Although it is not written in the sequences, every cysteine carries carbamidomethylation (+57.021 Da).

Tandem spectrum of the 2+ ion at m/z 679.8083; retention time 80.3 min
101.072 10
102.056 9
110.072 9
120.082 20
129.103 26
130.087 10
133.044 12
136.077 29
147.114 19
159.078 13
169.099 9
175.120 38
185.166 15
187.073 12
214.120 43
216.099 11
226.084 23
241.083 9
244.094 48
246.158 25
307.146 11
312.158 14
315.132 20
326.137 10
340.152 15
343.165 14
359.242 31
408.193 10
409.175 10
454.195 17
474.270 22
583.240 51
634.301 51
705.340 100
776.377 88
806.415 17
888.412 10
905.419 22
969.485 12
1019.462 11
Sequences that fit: {"(pyro)-QEVNEAACDIAR": "99%"}
Modifications: cyclisation to pyroglutamate on the N-terminus; Calculated mass: 1357.5932 Da; Precursor mass error: +6.5 ppm; Share of listed intensity explained: 74%; From protein: Betaine--homocysteine S-methyltransferase 1 (BHMT, Q93088); Residues: 97-108; Protein's organism: Homo sapiens; Residues whose order the peaks leave open: Q1-E2
Marked peaks:
101.072  imm. Q
102.056  imm. E
133.044  imm. C(cam)
175.120  y1
214.120  internal VN
216.099  internal NE-CO
226.084  internal NE-H2O
241.083  b2
244.094  internal NE
246.158  y2
312.158  a3
315.132  internal NEA
340.152  b3
343.165  internal EVN
359.242  y3
454.195  b4
474.270  y4
583.240  b5
634.301  y5
705.340  y6
776.377  y7
905.419  y8
1019.462  y9

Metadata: Source species: Homo sapiens. Sample conditions: method: Q Exactive, LC-MS/MS. Fragmentation used: HCD.